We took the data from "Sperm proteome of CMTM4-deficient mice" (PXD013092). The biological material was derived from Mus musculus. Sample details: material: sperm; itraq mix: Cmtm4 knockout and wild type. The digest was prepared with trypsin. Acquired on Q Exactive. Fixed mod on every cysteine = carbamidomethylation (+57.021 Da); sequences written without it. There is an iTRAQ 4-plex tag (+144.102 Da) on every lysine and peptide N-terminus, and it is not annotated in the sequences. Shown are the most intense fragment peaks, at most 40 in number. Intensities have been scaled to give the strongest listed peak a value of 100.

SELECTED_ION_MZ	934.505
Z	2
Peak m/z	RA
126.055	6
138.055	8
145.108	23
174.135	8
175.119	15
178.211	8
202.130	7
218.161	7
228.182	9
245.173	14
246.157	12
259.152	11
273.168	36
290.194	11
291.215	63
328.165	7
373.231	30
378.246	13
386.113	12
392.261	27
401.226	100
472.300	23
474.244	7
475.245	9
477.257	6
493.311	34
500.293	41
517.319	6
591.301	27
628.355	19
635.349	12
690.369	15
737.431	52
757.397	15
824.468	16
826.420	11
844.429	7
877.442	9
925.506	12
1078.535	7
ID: GAQVQESVTSPFTTK (prob. 99%)
Chemical formula: C76[13C]6H134N20[15N]2O27; Matched intensity: 71%; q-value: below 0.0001; Species: Mus musculus; Measured neutral mass: 1866.995 Da
What each peak is:
* 145.108 = cleaved tag
* 174.135 = a1
* 202.130 = b1
* 245.173 = a2
* 273.168 = b2
* 291.215 = y1
* 373.231 = a3
* 392.261 = y2
* 401.226 = b3
* 472.300 = a4
* 493.311 = y3
* 500.293 = b4
* 628.355 = b5
* 737.431 = y5
* 757.397 = b6
* 824.468 = y6
* 826.420 = b7-H2O
* 844.429 = b7
* 925.506 = y7